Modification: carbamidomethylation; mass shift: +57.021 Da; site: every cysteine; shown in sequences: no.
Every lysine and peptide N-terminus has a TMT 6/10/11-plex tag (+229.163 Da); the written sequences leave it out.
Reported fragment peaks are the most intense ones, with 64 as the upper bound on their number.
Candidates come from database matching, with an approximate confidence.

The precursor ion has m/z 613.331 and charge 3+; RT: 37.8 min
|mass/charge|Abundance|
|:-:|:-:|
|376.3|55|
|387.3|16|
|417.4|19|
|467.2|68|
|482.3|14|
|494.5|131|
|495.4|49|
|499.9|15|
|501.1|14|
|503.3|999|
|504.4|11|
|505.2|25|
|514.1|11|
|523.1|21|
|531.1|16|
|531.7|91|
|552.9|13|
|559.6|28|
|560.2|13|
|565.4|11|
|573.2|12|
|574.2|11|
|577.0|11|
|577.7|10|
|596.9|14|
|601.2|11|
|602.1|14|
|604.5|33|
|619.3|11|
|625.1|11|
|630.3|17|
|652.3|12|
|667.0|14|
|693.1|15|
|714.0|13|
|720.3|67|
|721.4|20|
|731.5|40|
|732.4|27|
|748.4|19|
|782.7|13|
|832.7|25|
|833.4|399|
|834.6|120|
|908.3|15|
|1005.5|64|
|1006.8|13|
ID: ETLFIPCENEK
Certainty: confident, 99%
Next best: nothing close
PTMs: only the fixed ones | Chemical formula: C76[13C]8H134N16[15N]2O25S | Calculated monoisotopic mass: 1836.9697 Da | Matched intensity: 67% | From protein: Peptide-N(4)-(N-acetyl-beta-glucosaminyl)asparagine amidase (NGLY1, Q96IV0) | Position in protein: 478-488 | Organism: Homo sapiens | Precursor neutral mass: 1836.971 Da | Order taken from the database: E1-F4, P6-N9
Identified fragments:
ion	m/z
y1	376.3
y6-H2O++ or y6-NH3++	494.5
y6++	503.3
y2	505.2
y7++	559.6
b4	720.3
b4 M+1	721.4
b5	833.4
y6	1005.5

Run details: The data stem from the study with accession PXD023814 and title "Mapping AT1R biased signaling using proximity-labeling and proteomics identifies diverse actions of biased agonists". The sample was obtained from Homo sapiens. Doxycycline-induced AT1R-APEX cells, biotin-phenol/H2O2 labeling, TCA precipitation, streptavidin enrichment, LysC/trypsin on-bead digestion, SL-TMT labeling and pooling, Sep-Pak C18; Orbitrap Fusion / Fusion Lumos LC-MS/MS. Peptides were generated by digestion with trypsin. Fragment ions were generated by CID. Fragments were measured at unit resolution, so match them within 0.5 m/z.